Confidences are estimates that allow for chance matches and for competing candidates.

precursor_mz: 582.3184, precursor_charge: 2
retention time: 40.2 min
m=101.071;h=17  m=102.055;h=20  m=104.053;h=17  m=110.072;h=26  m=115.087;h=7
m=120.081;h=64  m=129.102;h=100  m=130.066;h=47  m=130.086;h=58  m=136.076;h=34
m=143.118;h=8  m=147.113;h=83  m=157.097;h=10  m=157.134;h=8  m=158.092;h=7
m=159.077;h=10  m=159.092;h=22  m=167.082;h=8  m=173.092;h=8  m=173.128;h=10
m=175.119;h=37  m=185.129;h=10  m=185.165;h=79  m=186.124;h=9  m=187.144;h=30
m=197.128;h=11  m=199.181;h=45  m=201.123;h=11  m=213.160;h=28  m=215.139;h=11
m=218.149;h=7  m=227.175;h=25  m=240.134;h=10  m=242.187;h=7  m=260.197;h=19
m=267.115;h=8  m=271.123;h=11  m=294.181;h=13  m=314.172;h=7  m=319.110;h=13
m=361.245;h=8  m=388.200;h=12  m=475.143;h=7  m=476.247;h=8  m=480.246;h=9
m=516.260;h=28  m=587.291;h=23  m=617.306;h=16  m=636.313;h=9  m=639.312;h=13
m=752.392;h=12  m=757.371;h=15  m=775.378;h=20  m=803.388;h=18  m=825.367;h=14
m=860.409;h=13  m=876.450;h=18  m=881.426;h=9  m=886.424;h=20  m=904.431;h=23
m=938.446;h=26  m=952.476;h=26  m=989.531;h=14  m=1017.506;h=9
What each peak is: 147.11 is y1 +K; 260.20 is y2 +L; 361.25 is y3 +T; 516.26 is b4; 617.31 is b5 +T; 803.39 is b6 +W; 904.43 is b7 +T; 129.10 is y1-18; 130.09 is y1-17; 242.19 is y2-18; 271.12 is b2-17; 886.42 is b7-18; 104.05 is imm(M); 159.09 is imm(W)
Interpretation: MRLDTWTLK
Match confidence: 0.99
Cleavages seen: 5 of 8
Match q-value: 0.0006
Protein match: Myocyte-specific enhancer factor 2D (MEF2D, Q14814)
Taxon: Homo sapiens
Order not shown by the fragments: M1-D4

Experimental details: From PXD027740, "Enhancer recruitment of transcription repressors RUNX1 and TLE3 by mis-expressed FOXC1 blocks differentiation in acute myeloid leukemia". The specimen is from Homo sapiens. Experimental condition: strain: Fujioka; material: cultured cells, crosslinked nuclear lysate; clinical group: acute myeloid leukemia; treatment: FOXC1 antibody pull-down; extract: RIME immunoprecipitate. Protease for the digest: trypsin. Instrument = Q Exactive; fragmentation = HCD.